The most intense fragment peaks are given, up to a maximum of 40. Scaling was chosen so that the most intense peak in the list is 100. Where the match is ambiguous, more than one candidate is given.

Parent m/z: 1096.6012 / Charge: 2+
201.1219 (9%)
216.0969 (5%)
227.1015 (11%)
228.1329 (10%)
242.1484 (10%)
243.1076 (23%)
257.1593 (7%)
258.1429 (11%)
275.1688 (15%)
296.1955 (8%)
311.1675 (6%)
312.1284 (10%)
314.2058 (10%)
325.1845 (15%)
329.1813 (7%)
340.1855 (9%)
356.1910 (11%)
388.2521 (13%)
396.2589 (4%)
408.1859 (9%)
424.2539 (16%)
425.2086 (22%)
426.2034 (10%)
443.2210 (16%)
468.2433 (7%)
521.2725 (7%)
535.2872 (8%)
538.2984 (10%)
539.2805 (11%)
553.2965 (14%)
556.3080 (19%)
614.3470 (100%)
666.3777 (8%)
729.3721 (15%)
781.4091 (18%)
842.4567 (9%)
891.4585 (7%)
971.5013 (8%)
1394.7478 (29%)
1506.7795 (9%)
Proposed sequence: INQSLLQPLNVEIDPEIQK selected as M+1
Assignment confidence: 90%
Mods: none | Elemental formula: C97H163N25O32 | From protein: Keratin, type II cytoskeletal 1 (KRT1, P04264) | Order taken from the database: I1-N2, L6-Q7, P8-V11, P15-E16, Q18-K19
Fragment ions: 201.1219 [internal-SL]; 216.0969 [internal-QS]; 227.1015 [internal-PE]; 228.1329 [b2]; 242.1484 [internal-LQ]; 243.1076 [internal-NQ]; 257.1593 [y2-H2O]; 258.1429 [y2-NH3]; 275.1688 [y2]; 296.1955 [internal-SLL-H2O]; 311.1675 [internal-QSL-H2O]; 314.2058 [internal-SLL]; 325.1845 [internal-PLN]; 329.1813 [internal-QSL]; 340.1855 [internal-PEI]; 356.1910 [b3]; 388.2521 [y3]; 424.2539 [internal-PLNV]; 425.2086 [b4-H2O]; 426.2034 [b4-NH3]; 443.2210 [b4]; 468.2433 [internal-PEIQ]; 538.2984 [b5-H2O]; 539.2805 [b5-NH3]; 553.2965 [internal-PLNVE]; 556.3080 [b5]; 614.3470 [y5]; 666.3777 [internal-PLNVEI]; 729.3721 [y6]; 842.4567 [y7]; 971.5013 [y8]; 1394.7478 [y12]

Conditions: Organism of origin: Homo sapiens. Sample conditions: strain: HEK293; material: NOX4 co-immunoprecipitate from cell lysate; treatment: bait: anti-NOX4 antibody; mixed: NOX4 overexpressing versus control HEK293 cells; fraction: gel slice 06. MS/MS fragmentation: HCD.